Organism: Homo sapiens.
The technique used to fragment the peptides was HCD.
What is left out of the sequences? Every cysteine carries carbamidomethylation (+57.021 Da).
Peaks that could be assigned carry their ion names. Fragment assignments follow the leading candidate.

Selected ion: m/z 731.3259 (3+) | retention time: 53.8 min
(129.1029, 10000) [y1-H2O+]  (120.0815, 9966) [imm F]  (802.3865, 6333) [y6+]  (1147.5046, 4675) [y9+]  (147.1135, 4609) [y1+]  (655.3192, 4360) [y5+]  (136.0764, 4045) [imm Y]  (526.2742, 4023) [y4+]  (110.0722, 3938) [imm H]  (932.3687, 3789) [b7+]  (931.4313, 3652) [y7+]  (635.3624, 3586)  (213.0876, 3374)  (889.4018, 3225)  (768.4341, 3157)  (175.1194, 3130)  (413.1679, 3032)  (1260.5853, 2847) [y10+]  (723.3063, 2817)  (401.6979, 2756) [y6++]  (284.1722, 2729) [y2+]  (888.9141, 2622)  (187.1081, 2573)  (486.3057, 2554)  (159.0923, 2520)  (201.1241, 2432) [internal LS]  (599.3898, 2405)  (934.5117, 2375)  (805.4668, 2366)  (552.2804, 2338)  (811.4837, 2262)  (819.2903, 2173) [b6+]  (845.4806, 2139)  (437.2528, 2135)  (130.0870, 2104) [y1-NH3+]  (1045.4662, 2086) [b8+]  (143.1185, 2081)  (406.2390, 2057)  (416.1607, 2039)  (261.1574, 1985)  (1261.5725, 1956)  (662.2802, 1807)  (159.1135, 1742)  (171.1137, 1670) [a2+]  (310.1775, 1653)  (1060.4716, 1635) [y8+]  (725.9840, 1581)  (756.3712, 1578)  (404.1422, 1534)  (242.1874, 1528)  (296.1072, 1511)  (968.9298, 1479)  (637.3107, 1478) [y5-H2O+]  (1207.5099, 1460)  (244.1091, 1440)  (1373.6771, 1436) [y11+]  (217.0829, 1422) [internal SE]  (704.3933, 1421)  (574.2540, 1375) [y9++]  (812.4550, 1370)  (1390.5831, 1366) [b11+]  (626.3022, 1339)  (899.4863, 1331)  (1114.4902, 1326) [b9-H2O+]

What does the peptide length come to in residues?
Its length is 17 residues.

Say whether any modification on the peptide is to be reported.
Yes, modified as follows: acetylation on the N-terminus.

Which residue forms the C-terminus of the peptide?
That is lysine (K).

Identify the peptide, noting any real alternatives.
#1 [+42.0106]-VGCCYHLLSEEFENQHK [99%]

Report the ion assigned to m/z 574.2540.
What appears at m/z 574.2540 is y9++, namely the last 9 residues (SEEFENQHK), charge 2+.

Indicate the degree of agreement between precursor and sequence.
The calculated m/z comes out at 731.3227, for an error of +4.4 ppm.